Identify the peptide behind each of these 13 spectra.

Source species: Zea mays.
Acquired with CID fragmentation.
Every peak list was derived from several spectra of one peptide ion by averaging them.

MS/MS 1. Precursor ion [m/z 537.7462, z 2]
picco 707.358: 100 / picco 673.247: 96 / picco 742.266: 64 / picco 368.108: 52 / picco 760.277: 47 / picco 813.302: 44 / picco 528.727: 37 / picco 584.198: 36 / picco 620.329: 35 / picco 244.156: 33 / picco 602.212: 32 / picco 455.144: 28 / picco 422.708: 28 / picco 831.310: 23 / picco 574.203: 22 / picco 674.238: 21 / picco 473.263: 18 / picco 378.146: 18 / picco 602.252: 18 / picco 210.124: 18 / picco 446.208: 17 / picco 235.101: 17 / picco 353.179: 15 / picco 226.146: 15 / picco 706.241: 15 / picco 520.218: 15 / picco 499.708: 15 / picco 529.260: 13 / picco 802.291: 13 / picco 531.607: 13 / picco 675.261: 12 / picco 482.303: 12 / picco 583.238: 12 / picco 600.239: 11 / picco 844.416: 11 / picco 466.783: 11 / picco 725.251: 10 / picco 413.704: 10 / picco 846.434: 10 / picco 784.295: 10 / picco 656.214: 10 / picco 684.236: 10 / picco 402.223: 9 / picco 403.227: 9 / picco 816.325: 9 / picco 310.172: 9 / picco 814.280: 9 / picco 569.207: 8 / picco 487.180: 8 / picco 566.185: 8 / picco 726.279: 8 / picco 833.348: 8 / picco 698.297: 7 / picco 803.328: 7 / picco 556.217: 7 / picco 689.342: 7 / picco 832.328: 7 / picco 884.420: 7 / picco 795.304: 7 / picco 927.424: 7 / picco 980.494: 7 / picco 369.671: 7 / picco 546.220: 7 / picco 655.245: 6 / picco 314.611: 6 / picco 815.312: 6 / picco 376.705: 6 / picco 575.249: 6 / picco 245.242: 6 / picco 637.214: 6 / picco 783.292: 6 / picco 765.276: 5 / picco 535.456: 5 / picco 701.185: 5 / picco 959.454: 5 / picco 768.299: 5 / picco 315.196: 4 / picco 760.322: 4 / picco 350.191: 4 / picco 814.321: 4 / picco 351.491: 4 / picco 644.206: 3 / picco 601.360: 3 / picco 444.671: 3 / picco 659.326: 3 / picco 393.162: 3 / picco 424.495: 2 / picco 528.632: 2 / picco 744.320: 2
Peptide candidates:
1. DDHSFASAPK 0.99
Monoisotopic mass: 1073.4778 Da
Backbone bonds with an ion: 8 of 9
Peak identities:
235.101  int SF
244.156  y2
315.196  y3
368.108  b3
402.223  y4
413.704  y8-H2O^2
422.708  y8^2
455.144  b4
473.263  y5
487.180  int DHSF
528.727  parent-H2O^2
584.198  b5-H2O
602.212  b5
620.329  y6
655.245  b6-H2O
673.247  b6
689.342  y7-H2O
707.358  y7
742.266  b7-H2O
760.277  b7
803.328  a8
813.302  b8-H2O
831.310  b8
844.416  y8
959.454  y9

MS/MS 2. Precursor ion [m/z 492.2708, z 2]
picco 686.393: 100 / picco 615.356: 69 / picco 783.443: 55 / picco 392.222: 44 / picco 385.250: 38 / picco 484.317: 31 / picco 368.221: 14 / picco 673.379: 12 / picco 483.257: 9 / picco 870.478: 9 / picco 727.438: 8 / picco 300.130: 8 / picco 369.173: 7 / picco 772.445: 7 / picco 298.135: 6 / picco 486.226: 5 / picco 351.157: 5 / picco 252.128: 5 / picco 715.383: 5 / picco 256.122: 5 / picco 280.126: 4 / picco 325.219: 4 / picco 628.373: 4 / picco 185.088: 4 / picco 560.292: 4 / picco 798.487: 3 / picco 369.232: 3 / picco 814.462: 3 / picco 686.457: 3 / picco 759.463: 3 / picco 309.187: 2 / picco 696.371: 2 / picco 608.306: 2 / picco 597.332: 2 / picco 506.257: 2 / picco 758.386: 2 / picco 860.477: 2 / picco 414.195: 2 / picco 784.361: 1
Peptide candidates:
1. (ac)-ASPAMVPLR 0.99
Monoisotopic mass: 982.5270 Da
Backbone bonds with an ion: 6 of 8
Protein: Aminoaldehyde dehydrogenase 1a (AMADH1A, C0P9J6)
Residues: 2-10
Protein's organism: Zea mays
Peak identities:
185.088  int SP
256.122  int SPA
280.126  b3-H2O
298.135  b3
300.130  int PAM
351.157  b4-H2O
368.221  y3-NH3
369.173  b4
385.250  y3
392.222  y7^2
483.257  parent-H2O^2
484.317  y4
615.356  y5
686.393  y6
783.443  y7
870.478  y8

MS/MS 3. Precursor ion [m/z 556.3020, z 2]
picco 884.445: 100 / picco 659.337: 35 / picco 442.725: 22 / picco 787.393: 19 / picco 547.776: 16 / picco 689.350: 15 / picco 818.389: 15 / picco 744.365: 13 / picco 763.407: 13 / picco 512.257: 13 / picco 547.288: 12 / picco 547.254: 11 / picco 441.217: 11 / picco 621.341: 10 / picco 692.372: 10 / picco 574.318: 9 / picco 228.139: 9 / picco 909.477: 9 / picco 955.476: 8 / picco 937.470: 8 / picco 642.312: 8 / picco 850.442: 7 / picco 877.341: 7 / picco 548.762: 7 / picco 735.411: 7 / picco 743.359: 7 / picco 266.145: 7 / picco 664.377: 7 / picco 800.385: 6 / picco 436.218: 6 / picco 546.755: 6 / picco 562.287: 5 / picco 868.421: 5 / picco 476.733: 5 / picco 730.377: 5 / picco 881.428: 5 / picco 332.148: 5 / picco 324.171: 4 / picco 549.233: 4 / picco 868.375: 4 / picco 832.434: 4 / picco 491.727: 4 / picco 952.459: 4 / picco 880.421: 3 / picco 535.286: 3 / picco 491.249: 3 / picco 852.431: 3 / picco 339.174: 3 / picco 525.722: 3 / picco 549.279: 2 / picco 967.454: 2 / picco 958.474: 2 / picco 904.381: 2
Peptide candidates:
1. ARPGAPAAASSR 0.99
Monoisotopic mass: 1110.5894 Da
Backbone bonds with an ion: 10 of 11
Peak identities:
228.139  b2
332.148  y3-NH3
436.218  b5-NH3
442.725  y10^2
491.249  y5
512.257  y11-NH3^2
547.288  parent-H2O^2
547.776  parent-NH3^2
562.287  y6
621.341  b7
642.312  y7-NH3
659.337  y7
664.377  a8
692.372  b8
730.377  y8
735.411  a9
763.407  b9
787.393  y9
832.434  b10-H2O
850.442  b10
884.445  y10
909.477  a11
937.470  b11

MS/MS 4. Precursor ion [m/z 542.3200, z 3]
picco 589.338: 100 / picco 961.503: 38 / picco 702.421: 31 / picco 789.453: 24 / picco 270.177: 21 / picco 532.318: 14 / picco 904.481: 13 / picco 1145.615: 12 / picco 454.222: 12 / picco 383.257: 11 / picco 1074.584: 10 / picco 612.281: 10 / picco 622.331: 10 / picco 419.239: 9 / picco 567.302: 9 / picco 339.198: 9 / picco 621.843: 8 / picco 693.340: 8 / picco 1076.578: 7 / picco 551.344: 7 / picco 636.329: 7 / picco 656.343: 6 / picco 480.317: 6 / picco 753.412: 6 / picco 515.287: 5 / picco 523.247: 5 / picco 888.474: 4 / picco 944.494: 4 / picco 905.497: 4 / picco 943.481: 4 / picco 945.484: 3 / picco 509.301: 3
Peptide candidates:
1. AVVIPAIGDSLGIMLR 0.99
Monoisotopic mass: 1623.9382 Da
Backbone bonds with an ion: 11 of 15
Peak identities:
270.177  b3
339.198  int PAIG
383.257  b4
419.239  y3
454.222  int PAIGD
480.317  b5
515.287  y4-NH3
532.318  y4
551.344  b6
589.338  y5
621.843  y12^2
702.421  y6
789.453  y7
904.481  y8
905.497  b10-H2O
943.481  y9-H2O
944.494  y9-NH3
945.484  y9-NH3 isotope
961.503  y9
1074.584  y10
1145.615  y11

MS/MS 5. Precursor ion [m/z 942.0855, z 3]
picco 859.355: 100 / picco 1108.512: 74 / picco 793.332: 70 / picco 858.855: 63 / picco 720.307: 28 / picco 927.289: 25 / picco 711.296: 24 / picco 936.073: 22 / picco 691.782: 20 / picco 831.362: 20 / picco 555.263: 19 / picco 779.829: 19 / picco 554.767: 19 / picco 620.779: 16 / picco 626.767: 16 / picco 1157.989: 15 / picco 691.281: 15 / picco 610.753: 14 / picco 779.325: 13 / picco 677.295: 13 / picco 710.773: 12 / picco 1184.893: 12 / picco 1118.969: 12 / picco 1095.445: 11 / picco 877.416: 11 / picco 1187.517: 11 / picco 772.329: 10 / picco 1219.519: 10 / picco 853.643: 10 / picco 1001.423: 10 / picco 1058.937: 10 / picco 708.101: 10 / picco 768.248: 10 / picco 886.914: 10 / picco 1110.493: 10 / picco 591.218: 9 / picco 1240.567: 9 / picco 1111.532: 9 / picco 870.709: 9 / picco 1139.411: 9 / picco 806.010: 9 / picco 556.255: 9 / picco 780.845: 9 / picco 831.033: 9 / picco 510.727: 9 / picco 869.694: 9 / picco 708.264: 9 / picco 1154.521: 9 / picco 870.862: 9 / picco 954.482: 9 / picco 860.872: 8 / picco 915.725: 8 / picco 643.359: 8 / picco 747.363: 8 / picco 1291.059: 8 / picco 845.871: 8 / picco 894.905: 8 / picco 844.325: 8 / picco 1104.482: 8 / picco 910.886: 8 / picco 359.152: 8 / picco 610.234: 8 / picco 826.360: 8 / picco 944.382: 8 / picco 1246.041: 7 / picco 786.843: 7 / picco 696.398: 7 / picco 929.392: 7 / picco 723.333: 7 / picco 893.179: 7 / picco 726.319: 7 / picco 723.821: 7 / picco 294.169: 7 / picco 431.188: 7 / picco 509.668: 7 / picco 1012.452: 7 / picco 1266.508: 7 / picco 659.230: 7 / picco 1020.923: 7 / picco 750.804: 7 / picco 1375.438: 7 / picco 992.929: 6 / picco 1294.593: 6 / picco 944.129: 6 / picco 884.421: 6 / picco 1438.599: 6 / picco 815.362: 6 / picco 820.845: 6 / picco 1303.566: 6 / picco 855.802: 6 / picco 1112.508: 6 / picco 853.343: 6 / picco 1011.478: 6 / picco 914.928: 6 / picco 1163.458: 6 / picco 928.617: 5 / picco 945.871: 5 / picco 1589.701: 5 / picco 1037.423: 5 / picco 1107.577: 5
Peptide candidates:
1. AFDPSTGHHSASWGFMPSTGQQTDFK 0.98
Monoisotopic mass: 2823.2347 Da
Backbone bonds with an ion: 13 of 25
Peak identities:
294.169  y2
431.188  b4
554.767  y10^2
555.263  y10^2 isotope
691.281  b13^2
691.782  b13^2 isotope
793.332  b15^2
815.362  y14^2
831.033  y23^3
831.362  y23^3 isotope
858.855  b16^2
859.355  b16^2 isotope
929.392  y17-NH3^2
936.073  parent-H2O^3
1001.423  b19^2
1011.478  y9
1020.923  b20-H2O^2
1037.423  b10
1157.989  b22^2
1246.041  y23^2
1294.593  y24-H2O^2
1303.566  y24^2
1438.599  b14

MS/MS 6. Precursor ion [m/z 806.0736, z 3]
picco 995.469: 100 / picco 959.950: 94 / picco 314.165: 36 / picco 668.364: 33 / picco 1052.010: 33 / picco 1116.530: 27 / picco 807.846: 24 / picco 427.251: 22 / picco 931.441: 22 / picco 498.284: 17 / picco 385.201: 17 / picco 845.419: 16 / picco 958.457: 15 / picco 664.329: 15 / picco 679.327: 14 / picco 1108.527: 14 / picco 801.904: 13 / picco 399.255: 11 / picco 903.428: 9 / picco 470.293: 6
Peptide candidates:
1. ALEIAGGDSTSSQQSVQEVTRPR 0.90
Monoisotopic mass: 2415.1990 Da
Backbone bonds with an ion: 7 of 22
Peak identities:
314.165  b3
399.255  a4
427.251  b4
470.293  a5
498.284  b5
801.904  y14^2
845.419  y15^2
931.441  y17^2
959.950  y18^2
995.469  y19^2
1052.010  y20^2
1116.530  y21^2

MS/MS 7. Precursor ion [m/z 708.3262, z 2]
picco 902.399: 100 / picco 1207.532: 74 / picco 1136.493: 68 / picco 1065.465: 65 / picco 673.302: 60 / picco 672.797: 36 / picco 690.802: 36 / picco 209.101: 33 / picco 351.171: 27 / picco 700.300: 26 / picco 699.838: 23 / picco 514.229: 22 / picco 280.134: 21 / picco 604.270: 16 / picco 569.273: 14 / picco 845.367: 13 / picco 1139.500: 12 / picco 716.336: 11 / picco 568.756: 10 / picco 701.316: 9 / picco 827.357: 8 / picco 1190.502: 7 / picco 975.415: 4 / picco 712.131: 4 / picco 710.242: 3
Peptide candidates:
1. AHAAYGEFQHER 0.99
Monoisotopic mass: 1414.6378 Da
Backbone bonds with an ion: 9 of 11
Peak identities:
209.101  b2
280.134  b3
351.171  b4
514.229  b5
568.756  y9^2
569.273  y4
604.270  y10^2
672.797  y11^2
700.300  b7
716.336  y5
827.357  y6-H2O
845.367  y6
902.399  y7
975.415  b9
1065.465  y8
1136.493  y9
1190.502  y10-NH3
1207.532  y10

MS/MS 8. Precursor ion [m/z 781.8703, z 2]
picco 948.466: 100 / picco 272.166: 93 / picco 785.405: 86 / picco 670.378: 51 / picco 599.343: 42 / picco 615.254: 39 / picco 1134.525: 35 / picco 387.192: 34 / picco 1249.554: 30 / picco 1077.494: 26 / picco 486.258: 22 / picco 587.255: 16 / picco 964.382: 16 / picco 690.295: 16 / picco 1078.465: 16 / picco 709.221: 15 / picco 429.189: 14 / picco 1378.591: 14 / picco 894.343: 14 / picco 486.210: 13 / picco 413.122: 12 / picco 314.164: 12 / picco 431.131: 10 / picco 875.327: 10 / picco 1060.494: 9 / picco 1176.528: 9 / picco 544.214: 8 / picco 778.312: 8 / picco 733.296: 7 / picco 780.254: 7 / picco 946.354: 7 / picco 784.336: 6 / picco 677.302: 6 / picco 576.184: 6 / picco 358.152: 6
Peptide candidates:
1. ALEDGEYDALVDPR 0.99
Monoisotopic mass: 1561.7260 Da
Backbone bonds with an ion: 11 of 13
Peak identities:
272.166  y2
314.164  b3
358.152  int LED
387.192  y3
429.189  b4
431.131  int EDGE
486.210  b5
486.258  y4
587.255  a6
599.343  y5
615.254  b6
670.378  y6
778.312  b7
785.405  y7
875.327  b8-H2O
946.354  b9-H2O
948.466  y8
964.382  b9
1060.494  y9-NH3
1134.525  y10
1176.528  b11
1249.554  y11
1378.591  y12

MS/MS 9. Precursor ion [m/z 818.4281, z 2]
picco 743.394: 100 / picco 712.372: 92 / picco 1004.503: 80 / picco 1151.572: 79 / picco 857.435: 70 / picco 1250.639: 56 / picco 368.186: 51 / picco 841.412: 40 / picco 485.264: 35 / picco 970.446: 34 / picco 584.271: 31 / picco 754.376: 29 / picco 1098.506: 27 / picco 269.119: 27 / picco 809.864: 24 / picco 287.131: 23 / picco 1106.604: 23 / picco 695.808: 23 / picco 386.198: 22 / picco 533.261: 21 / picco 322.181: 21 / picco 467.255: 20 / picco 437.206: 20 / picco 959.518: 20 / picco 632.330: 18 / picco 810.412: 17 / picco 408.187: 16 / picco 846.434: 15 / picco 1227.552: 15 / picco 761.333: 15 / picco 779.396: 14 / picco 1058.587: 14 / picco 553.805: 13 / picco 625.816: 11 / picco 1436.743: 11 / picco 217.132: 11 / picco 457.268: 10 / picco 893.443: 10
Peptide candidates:
1. AQSVVFFNPLEQTR 0.99
Monoisotopic mass: 1634.8417 Da
Backbone bonds with an ion: 8 of 13
Peak identities:
269.119  b3-H2O
287.131  b3
368.186  b4-H2O
386.198  b4
457.268  a5
467.255  b5-H2O
485.264  b5
533.261  y4
625.816  y10^2
632.330  b6
743.394  y6
779.396  b7
857.435  y7
893.443  b8
1004.503  y8
1151.572  y9
1250.639  y10
1436.743  y12

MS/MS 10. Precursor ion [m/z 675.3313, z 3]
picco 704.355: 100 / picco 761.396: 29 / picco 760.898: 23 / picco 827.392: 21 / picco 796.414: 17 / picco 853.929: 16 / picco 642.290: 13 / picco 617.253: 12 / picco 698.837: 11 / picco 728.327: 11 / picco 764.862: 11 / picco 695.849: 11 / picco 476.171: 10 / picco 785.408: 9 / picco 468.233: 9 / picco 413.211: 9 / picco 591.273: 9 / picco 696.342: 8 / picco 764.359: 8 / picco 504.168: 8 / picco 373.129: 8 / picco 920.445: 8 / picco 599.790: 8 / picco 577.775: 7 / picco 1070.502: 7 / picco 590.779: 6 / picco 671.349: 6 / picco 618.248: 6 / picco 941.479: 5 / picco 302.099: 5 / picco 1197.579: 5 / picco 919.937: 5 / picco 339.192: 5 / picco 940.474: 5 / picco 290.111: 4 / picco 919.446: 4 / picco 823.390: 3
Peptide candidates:
1. ADMDALPLQELVEWEHK 0.99
Monoisotopic mass: 2022.9721 Da
Backbone bonds with an ion: 10 of 16
Peak identities:
290.111  a3
339.192  int PLQ
413.211  y3
468.233  int PLQE
476.171  a5
504.168  b5
590.779  y9-NH3^2
591.273  y9-NH3^2 isotope
617.253  b6
618.248  b6 isotope
695.849  y11-NH3^2
696.342  y11-NH3^2 isotope
704.355  y11^2
728.327  y5
760.898  y12^2
761.396  y12^2 isotope
796.414  y13^2
827.392  b8
853.929  y14^2
919.446  y15^2
919.937  y15^2 isotope
920.445  y15^2 2nd isotope
940.474  y7
941.479  y7 isotope
1197.579  b11

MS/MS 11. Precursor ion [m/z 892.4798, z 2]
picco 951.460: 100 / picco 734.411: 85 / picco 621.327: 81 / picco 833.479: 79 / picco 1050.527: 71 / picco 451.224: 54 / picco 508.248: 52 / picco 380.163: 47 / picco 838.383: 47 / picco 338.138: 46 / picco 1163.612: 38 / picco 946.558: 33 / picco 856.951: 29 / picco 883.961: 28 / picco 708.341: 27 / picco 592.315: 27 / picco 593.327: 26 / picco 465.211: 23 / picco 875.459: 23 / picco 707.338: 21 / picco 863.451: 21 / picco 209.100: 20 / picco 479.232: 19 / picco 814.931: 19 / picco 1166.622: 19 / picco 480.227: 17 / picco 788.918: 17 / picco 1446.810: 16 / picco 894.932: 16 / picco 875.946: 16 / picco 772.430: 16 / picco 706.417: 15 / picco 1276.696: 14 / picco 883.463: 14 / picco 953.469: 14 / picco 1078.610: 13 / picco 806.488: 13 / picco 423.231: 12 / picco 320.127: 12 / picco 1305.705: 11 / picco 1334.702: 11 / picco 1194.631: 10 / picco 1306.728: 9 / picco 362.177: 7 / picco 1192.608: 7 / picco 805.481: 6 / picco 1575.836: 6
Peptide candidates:
1. AHELGLLVLMDIVHSH 0.99
Monoisotopic mass: 1782.9451 Da
Backbone bonds with an ion: 14 of 15
Peak identities:
209.100  b2
320.127  b3-H2O
338.138  b3
380.163  y3
423.231  a4
451.224  b4
479.232  y4
508.248  b5
592.315  y5
593.327  a6
621.327  b6
706.417  a7
707.338  y6
734.411  b7
805.481  a8
814.931  b15^2
833.479  b8
838.383  y7
856.951  y15^2
883.463  parent-H2O^2
883.961  parent-NH3^2
946.558  b9
951.460  y8
1050.527  y9
1163.612  y10
1276.696  y11
1305.705  b12
1306.728  b12 isotope
1446.810  y13
1575.836  y14

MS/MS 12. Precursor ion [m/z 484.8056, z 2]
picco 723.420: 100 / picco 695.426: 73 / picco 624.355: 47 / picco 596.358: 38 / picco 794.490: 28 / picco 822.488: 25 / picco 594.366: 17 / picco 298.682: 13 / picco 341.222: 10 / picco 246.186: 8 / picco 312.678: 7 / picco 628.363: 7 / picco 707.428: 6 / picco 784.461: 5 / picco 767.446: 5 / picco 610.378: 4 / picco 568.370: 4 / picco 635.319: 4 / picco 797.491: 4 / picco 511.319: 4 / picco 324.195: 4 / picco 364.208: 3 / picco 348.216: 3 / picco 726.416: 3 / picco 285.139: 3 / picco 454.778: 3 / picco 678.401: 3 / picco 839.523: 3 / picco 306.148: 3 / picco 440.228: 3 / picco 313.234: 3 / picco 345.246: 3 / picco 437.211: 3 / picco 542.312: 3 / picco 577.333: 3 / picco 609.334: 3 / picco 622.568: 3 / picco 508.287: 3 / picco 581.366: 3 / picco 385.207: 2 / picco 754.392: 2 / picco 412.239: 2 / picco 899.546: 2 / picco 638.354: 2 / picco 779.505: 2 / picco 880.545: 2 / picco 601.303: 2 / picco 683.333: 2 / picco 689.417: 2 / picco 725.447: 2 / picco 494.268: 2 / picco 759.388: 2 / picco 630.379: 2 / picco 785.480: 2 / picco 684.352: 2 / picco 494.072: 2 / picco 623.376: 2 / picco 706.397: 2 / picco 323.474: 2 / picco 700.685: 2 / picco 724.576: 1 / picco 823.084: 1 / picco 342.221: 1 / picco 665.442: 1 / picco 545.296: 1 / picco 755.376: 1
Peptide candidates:
1. ALRPWVVK 0.98
Monoisotopic mass: 967.5967 Da
Backbone bonds with an ion: 5 of 7
Protein: Pentatricopeptide repeat-containing protein ATP4, chloroplastic (ATP4, B4F8Z1)
Residues: 317-324
Protein's organism: Zea mays
Peak identities:
246.186  y2
312.678  b5^2
313.234  a3
324.195  b3-NH3
341.222  b3
342.221  b3 isotope
345.246  y3
440.228  int RPW
596.358  a5
624.355  b5
628.363  y5
695.426  a6
706.397  b6-NH3
723.420  b6
767.446  y6-NH3
784.461  y6
794.490  a7
822.488  b7
880.545  y7-NH3

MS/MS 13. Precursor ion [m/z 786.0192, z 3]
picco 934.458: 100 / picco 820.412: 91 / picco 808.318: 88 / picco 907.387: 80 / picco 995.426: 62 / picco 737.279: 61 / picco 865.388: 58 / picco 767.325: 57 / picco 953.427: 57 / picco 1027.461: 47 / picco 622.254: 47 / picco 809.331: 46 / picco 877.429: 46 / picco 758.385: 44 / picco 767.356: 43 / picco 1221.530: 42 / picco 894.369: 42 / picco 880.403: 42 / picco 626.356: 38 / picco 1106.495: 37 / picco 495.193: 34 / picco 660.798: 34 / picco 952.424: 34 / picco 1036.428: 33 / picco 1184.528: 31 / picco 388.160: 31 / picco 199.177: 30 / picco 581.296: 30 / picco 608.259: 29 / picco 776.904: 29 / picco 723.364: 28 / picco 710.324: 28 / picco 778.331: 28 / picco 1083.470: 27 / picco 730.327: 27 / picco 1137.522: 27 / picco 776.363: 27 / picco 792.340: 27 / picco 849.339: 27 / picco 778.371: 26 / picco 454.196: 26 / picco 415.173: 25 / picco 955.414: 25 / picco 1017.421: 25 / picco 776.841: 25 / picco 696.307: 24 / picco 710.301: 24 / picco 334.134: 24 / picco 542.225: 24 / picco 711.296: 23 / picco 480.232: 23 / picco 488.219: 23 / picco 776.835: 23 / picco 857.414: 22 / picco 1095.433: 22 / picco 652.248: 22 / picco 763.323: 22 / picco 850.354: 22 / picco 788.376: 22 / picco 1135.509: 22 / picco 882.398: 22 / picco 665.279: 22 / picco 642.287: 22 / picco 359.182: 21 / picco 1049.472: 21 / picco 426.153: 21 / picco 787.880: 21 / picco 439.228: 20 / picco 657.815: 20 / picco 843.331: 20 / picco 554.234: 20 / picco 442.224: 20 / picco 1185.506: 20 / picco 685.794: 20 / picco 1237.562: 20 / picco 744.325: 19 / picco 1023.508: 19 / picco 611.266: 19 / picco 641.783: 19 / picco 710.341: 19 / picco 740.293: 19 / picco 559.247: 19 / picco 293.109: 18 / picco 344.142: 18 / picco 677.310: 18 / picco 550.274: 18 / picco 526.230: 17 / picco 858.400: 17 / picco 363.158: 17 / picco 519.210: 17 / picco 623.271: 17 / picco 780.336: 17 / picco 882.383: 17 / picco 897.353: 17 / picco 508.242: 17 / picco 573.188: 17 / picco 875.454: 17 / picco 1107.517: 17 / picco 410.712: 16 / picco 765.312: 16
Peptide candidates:
1. AC(cam)AGYVDAVEVDGDGGPGSVTTMK 0.99
Monoisotopic mass: 2355.0359 Da
Backbone bonds with an ion: 14 of 23
Peak identities:
334.134  int TTM
344.142  int EVD
410.712  y8^2
415.173  int DAVE
439.228  y9^2
442.224  int PGSVT
480.232  y4
611.266  y13^2
622.254  b6
660.798  y14^2
723.364  y7
737.279  b7
780.336  parent-NH3^3
808.318  b8
809.331  b8 isotope
820.412  y8
877.429  y9
907.387  b9
934.458  y10
1027.461  y21^2
1036.428  b10
1049.472  y11
1106.495  y12
1135.509  b11
1221.530  y13